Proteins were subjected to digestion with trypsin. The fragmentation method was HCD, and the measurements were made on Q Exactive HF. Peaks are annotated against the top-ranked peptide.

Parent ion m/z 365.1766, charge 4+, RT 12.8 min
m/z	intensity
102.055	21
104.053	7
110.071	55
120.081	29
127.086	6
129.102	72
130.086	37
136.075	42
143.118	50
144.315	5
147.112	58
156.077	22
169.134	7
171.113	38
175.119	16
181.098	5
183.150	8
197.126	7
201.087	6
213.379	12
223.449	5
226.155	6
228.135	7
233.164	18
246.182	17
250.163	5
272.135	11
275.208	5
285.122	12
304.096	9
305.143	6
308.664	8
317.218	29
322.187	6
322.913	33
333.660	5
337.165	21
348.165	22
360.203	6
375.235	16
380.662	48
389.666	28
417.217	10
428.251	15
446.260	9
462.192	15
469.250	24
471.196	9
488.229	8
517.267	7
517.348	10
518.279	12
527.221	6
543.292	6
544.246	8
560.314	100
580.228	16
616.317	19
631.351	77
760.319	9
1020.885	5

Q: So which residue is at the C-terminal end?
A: Lysine, symbol K.

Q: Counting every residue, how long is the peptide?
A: Residue count: 13.

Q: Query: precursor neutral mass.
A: Result 1456.677 Da; calc: (m/z − 1.00728) × 4.

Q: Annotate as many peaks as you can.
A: {"147.112": "y1", "246.182": "y2", "317.218": "y3", "446.260": "y4", "580.228": "b5", "389.666": "b7++", "471.196": "b8++", "129.102": "y1-H2O", "130.086": "y1-NH3", "428.251": "y4-H2O", "760.319": "b7-H2O", "380.662": "b7-H2O++", "462.192": "b8-H2O++", "102.055": "imm(E)", "104.053": "imm(M)", "110.071": "imm(H)", "136.075": "imm(Y)"}

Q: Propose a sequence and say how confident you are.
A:
  M[Oxidation]SHAHPTYAEAVK (secure, 98%)

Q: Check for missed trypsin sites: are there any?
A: No.

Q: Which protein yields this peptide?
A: Dihydrolipoyl dehydrogenase (SAMN05192540_2727, A0A1H4R0V4, Maribacter dokdonensis), residues 442 to 454 (shared; other genes: 2).

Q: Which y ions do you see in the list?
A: y1, y2, y3 and y4.

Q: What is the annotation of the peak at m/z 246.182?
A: At m/z 246.182: y2, corresponding to the last 2 residues (VK), charge 1+.